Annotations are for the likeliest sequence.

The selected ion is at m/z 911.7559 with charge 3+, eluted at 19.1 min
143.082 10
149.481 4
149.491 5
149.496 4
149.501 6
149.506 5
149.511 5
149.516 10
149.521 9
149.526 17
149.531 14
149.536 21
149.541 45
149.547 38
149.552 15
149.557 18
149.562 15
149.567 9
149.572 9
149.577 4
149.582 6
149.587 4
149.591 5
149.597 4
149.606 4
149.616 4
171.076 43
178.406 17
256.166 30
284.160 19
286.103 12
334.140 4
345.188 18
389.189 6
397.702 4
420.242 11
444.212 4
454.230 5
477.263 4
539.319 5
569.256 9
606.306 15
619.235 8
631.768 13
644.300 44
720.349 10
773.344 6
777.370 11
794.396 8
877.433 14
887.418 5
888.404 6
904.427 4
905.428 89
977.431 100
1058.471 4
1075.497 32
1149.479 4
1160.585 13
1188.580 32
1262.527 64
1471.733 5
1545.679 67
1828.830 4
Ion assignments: 143.08 -> internal-P[Oxidation]G-CO, 171.08 -> internal-P[Oxidation]G, 284.16 -> internal-P[Oxidation]GI, 286.10 -> internal-P[Oxidation]GD, 334.14 -> internal-P[Oxidation]GY, 345.19 -> y3, 420.24 -> b1, 454.23 -> internal-P[Oxidation]GIP[Oxidation]G, 477.26 -> b2, 569.26 -> internal-P[Oxidation]GLP[Oxidation]GD, 606.31 -> b3, 619.24 -> internal-P[Oxidation]GDP[Oxidation]GY, 631.77 -> y12^2+, 644.30 -> y6, 720.35 -> b4, 773.34 -> y15^2+, 777.37 -> b5, 877.43 -> a6, 887.42 -> b6-H2O, 888.40 -> b6-NH3, 905.43 -> b6, 977.43 -> y9, 1058.47 -> b8-NH3, 1075.50 -> b8, 1149.48 -> y11, 1160.59 -> a9, 1188.58 -> b9, 1262.53 -> y12, 1471.73 -> b12, 1545.68 -> y15, 1828.83 -> y18
Sequence: [TMTpro]-DGENGQP[Oxidation]GIP[Oxidation]GLP[Oxidation]GDP[Oxidation]GYP[Oxidation]GEP[Oxidation]GR (75%)
Neutral mass: 2732.246 Da

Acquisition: Sample origin: Homo sapiens. Conditions of this sample: strain: HCT116; material: cell lysate; extract: soluble fraction after 48-58 °C heat gradient; multiplexed treatments: water control, O-acetyl-ADP-ribose, ADP-ribose, nicotinamide, NAD, AMP (1 mM each). The protein sample was treated with trypsin for digestion. Instrument = Orbitrap Fusion Lumos; fragmentation = HCD.